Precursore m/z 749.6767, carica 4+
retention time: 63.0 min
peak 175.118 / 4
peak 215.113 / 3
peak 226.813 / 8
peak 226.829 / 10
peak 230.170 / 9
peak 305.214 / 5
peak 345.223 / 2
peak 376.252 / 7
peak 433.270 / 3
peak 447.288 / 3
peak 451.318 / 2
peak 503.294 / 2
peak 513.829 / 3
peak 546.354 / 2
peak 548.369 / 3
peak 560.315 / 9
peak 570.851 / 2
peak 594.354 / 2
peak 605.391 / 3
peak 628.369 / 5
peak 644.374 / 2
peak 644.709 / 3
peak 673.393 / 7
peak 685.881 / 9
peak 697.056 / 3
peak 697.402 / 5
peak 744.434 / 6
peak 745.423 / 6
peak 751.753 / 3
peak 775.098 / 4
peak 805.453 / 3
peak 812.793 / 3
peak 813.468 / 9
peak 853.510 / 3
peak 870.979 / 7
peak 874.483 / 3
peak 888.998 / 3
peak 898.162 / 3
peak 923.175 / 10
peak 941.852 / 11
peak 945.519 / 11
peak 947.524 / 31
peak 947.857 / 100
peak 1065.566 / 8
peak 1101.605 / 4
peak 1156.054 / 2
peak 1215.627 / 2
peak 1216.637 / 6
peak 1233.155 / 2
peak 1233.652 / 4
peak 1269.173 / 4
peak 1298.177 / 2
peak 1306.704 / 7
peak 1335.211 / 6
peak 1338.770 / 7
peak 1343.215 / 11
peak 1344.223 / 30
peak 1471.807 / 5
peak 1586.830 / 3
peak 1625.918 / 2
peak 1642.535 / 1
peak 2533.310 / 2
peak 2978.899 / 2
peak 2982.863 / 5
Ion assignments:
y1: 175.118
y2-NH3: 215.113
whole tag: 305.214
y3: 345.223
b1: 376.252
b2: 447.288
y5: 503.294
b4++: 513.829
y6: 560.315
b5++: 570.851
b3: 594.354
b6++: 628.369
b9+++: 644.374
b9+++ iso1: 644.709
y7: 673.393
b7++: 685.881
b11+++: 697.056
y8: 744.434
precursor-NH3++++: 745.423
b13+++: 775.098
b14+++: 812.793
y13++: 813.468
y14++: 870.979
y11: 1065.566
y13: 1625.918
Peptide call: [TMTpro]-AAFK[TMTpro]NDDQK[TMTpro]SAYALGASLGR
Match probability: 0.99
Runners-up: nothing close
Molecular formula: C114[13C]21H218N30[15N]6O39 | Monoisotopic mass: 2994.6709 Da | Error: +2.3 ppm | Backbone bonds with an ion: 15 of 19

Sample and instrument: The protease used was trypsin. Spectra were acquired on Orbitrap Fusion Lumos.